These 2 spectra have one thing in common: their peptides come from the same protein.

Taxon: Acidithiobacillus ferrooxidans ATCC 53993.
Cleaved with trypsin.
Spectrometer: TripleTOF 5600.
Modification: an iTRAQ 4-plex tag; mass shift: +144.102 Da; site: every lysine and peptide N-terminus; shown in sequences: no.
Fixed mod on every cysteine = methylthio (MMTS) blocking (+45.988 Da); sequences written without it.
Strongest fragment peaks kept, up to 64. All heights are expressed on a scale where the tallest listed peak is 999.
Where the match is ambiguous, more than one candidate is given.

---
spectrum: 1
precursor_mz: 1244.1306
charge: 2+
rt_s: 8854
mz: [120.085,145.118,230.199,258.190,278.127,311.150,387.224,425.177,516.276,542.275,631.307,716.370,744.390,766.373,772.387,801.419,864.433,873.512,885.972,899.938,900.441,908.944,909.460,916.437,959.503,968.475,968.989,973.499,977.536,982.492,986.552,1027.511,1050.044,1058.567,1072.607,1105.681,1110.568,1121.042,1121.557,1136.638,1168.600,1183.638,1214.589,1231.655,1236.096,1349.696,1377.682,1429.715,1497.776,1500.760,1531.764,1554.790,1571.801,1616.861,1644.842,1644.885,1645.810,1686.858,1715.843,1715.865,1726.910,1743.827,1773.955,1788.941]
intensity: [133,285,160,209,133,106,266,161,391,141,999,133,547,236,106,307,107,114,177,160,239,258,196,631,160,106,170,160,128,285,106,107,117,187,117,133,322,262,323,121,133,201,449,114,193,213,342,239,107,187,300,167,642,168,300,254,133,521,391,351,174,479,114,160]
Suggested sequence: IEEDLGDAARYPGLATFYNLD, probability 99%
Ion assignments:
230.199: a1
258.190: b1
516.276: b3
631.307: b4
744.390: b5
766.373: b13²⁺
801.419: b6
900.441: b16-NH3²⁺
916.437: b7
973.499: b17-H2O²⁺
982.492: b17²⁺
1110.568: y10
1121.042: b19²⁺
1168.600: b20-H2O²⁺
1214.589: b10
1377.682: b11
1429.715: y12
1500.760: y13
1531.764: b13
1554.790: y14-NH3
1571.801: y14
1644.842: b14
1715.865: b15
1743.827: y16

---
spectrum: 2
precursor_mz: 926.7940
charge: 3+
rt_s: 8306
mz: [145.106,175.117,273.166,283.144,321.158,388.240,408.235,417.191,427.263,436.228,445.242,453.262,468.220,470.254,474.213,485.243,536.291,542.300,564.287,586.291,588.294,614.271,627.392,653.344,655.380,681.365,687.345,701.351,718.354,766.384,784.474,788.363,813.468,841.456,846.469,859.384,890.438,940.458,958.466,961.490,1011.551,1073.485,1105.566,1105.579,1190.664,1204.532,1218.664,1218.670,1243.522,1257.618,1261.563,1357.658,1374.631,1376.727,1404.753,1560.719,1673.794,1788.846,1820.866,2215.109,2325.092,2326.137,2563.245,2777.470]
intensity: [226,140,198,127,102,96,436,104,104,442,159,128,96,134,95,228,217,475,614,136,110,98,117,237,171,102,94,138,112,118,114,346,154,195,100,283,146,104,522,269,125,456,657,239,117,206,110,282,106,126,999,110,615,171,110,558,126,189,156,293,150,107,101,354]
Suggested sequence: AGYQPGKDIWLGMDVASSEFYR, probability 99%
Ion assignments:
175.117: y1
273.166: b2
321.158: y2-NH3
408.235: a3
436.228: b3
468.220: y3-NH3
485.243: y3
536.291: a4
542.300: PGKD internal
564.287: b4
701.351: b6-NH3
718.354: b6
788.363: y6
859.384: y7
940.458: y8-H2O
958.466: y8
1073.485: y9
1105.579: b8
1204.532: y10
1218.670: b9
1243.522: y11-H2O
1261.563: y11
1374.631: y12
1404.753: b10
1560.719: y13
1673.794: y14
1788.846: y15
2215.109: y18
2326.137: y19-NH3
2563.245: y21

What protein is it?
Enolase (eno, B5EPM7).

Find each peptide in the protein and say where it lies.
AGYQPGKDIWLGMDVASSEFYR (228-249), IEEDLGDAARYPGLATFYNLD (406-426).

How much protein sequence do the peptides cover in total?
Residues covered: 43; residues in the protein: 426; coverage: 10%.